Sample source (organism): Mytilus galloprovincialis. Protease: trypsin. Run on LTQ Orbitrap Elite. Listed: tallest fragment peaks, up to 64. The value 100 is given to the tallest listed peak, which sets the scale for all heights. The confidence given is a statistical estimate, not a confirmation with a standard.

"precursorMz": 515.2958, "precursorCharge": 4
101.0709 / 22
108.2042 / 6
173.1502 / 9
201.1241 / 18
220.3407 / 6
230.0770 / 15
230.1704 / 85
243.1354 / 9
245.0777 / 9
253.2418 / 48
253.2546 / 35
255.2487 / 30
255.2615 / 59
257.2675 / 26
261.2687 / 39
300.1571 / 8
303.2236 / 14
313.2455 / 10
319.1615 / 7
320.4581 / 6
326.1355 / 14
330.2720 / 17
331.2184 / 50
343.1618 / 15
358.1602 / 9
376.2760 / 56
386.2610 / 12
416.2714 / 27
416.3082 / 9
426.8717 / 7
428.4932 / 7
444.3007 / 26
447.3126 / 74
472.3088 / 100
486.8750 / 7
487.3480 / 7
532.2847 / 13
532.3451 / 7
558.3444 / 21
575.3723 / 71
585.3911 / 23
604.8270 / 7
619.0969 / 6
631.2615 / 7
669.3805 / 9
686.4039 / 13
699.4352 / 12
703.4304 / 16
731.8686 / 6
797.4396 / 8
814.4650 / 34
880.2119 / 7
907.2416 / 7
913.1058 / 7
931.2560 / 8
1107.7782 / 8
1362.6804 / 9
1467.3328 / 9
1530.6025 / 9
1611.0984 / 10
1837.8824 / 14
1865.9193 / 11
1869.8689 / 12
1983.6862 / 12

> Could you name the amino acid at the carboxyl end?
Lysine [K].

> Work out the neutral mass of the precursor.
2057.154 Da. Working: subtract the proton mass 1.00728 from the m/z, then multiply by 4.

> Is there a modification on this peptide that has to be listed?
Yes. Modification list: a TMT 6/10/11-plex tag on K2 and a TMT 6/10/11-plex tag on K14.

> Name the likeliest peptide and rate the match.
NK[TMT6plex]LNDLEDALQQAK[TMT6plex], probability 0.99

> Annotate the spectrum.
101.0709 imm. Q, 230.1704 cleaved tag, 300.1571 int(DAL), 343.1618 int(LND), 358.1602 int(DLE), 376.2760 y1, 447.3126 y2, 472.3088 b2, 558.3444 y3-NH3, 575.3723 y3, 585.3911 b3, 686.4039 y4-NH3, 699.4352 b4, 703.4304 y4, 797.4396 b5-NH3, 814.4650 b5

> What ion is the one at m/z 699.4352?
That's b4 at m/z 699.4352, in other words the first 4 residues (NKLN), charge 1+.

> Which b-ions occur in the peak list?
b2, b3, b4 and b5.

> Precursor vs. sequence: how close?
Calculation gives m/z 515.2953, hence an error of +0.9 ppm.